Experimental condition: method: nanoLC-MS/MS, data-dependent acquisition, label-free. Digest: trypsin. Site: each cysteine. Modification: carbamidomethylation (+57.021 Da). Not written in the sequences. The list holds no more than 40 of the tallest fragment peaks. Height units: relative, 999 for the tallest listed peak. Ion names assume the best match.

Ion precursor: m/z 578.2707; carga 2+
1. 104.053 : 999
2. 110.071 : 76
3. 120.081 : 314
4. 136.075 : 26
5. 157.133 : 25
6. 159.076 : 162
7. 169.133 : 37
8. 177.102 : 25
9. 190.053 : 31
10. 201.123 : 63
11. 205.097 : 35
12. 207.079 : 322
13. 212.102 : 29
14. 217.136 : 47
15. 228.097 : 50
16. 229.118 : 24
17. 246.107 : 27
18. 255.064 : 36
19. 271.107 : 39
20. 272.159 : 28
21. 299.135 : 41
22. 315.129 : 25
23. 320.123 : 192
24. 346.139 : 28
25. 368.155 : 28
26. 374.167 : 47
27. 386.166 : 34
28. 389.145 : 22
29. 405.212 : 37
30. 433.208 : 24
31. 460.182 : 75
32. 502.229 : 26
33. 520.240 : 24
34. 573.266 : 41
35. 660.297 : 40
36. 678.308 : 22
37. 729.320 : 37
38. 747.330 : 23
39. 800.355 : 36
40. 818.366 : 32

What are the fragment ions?
- y2 +MG, 207.079
- b2 +FG, 205.097
- b3 +D, 320.123
- b4 +L, 433.208
- b5 +S, 520.240
- b7 +SA, 678.308
- b5-H2O, 502.229
- b7-H2O, 660.297
- b8-H2O, 747.330
- b9-H2O, 818.366
- a2, 177.102
- a4, 405.212
- internal SA, 159.076
- internal LS, 201.123
- internal SSA-H2O, 228.097
- internal DL, 229.118
- internal SSA, 246.107
- internal SAI, 272.159
- imm M, 104.053
- imm F, 120.081

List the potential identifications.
{"FGDLSSASAIMG": 0.99}

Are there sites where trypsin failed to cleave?
Missed sites: 0.

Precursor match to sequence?
From the calculated m/z, 578.2712, an error of -0.8 ppm follows.

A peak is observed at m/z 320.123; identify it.
m/z 320.123 is labelled b3, which refers to the first 3 residues (FGD), charge 1+.

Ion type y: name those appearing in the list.
y2.